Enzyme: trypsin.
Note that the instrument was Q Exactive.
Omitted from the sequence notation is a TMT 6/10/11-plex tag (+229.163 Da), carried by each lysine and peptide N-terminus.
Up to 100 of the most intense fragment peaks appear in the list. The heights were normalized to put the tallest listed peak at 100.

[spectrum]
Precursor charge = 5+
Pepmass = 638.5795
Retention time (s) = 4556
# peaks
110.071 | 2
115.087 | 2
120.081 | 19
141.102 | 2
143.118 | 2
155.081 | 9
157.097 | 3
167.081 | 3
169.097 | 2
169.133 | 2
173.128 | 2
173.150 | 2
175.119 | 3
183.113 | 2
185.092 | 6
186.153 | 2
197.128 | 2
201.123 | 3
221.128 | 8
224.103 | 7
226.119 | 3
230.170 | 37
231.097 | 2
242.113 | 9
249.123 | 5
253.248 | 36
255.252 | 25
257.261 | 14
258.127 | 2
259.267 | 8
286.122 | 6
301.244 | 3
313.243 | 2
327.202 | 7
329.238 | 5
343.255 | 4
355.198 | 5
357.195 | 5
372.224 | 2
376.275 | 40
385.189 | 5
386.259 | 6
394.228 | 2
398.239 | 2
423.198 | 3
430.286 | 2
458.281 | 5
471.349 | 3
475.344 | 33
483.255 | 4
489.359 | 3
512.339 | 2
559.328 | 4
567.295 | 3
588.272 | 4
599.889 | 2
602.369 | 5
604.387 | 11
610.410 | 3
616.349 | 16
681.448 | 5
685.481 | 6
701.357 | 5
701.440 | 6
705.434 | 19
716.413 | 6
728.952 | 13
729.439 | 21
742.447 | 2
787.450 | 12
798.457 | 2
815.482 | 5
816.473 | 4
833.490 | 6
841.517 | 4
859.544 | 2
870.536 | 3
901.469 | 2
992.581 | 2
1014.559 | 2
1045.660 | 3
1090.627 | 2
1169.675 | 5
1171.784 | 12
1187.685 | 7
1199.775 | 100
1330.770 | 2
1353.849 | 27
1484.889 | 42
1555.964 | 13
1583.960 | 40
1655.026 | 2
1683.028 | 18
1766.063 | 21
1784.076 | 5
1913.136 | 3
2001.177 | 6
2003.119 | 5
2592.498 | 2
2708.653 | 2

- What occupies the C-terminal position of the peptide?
  The residue is lysine (K).

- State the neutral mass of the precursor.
  Result 3187.861 Da; calc: (m/z − 1.00728) × 5.

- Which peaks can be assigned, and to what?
  y1 +K (376.275) | y2 +V (475.344) | y3 +E (604.387) | y4 +T (705.434) | y5 +Q (833.490) | y8 +SGL (1090.627) | y9 +P (1187.685) | b1 +V (329.238) | b2 +E (458.281) | b3 +T (559.328) | b4 +G (616.349) | b5 +I (729.439) | b7 +IK (1199.775) | b9 +PG (1353.849) | b10 +M (1484.889) | b11 +V (1583.960) | b12 +V (1683.028) | b13 +T (1784.076) | y5-H2O (815.482) | y5-NH3 (816.473) | y9-H2O (1169.675) | b13-H2O (1766.063) | b14-H2O (1913.136) | b15-H2O++ (992.581) | a1 (301.244) | a2 (430.286) | a5 (701.440) | a7 (1171.784) | a11 (1555.964) | a12 (1655.026) | int(AP-CO) (141.102) | int(PG) (155.081) | int(PS-CO) (157.097) | int(PS-H2O) (167.081) | int(AP) (169.097) | int(VT-CO) (173.128) | int(VT-H2O) (183.113) | int(PS) (185.092) | int(VT) (201.123) | int(TF-CO) (221.128) | int(PSG-H2O) (224.103) | int(ET) (231.097) | int(PSG) (242.113) | int(TF) (249.123) | int(PGM) (286.122) | int(PSGL) (355.198) | int(PGMV) (385.189) | int(IK) (471.349) | int(PSGLQ) (483.255) | int(KPG) (512.339) | Imm-F (120.081) | whole tag (230.170)

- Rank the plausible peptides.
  {"VETGIIKPGMVVTFAPSGLQTEVK": "99%"}